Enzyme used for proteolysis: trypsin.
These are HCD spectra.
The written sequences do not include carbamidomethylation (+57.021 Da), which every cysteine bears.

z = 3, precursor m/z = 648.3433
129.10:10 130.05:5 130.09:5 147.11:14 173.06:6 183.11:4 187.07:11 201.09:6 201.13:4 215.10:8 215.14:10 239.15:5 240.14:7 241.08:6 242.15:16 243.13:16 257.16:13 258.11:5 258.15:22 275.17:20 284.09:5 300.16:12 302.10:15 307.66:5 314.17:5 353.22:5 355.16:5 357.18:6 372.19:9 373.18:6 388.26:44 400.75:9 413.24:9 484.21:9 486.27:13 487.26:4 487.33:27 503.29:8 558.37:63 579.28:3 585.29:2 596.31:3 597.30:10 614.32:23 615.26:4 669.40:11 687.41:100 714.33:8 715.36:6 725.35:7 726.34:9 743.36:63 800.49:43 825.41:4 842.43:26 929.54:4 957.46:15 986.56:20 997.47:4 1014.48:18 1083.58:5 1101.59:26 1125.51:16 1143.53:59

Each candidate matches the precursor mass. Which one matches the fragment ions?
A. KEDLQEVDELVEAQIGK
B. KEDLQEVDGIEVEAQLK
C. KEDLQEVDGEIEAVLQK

Answer: C, KEDLQEVDGEIEAVLQK.

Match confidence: high, 99%
Fragment annotation:
mz,ion
129.10,y1-H2O
130.09,y1-NH3
147.11,y1
173.06,internal DG
187.07,internal GE
201.09,internal EA
215.10,internal VD
215.14,internal EI-CO
240.14,b2-H2O
242.15,internal LQ
243.13,internal EI
257.16,y2-H2O
258.11,internal QE
258.15,b2
275.17,y2
284.09,internal DGE-H2O
300.16,internal GEI
302.10,internal DGE
307.66,b5++
314.17,internal IEA
355.16,b3-H2O
357.18,internal DLQ
372.19,b6++
373.18,b3
388.26,y3
400.75,y7++
413.24,internal IEAV
487.33,y4
558.37,y5
596.31,b5-H2O
597.30,b5-NH3
614.32,b5
669.40,y6-H2O
687.41,y6
725.35,b6-H2O
726.34,b6-NH3
743.36,b6
800.49,y7
825.41,b7-NH3
842.43,b7
929.54,y8
957.46,b8
986.56,y9
1014.48,b9
1083.58,y10-H2O
1101.59,y10
1125.51,b10-H2O
1143.53,b10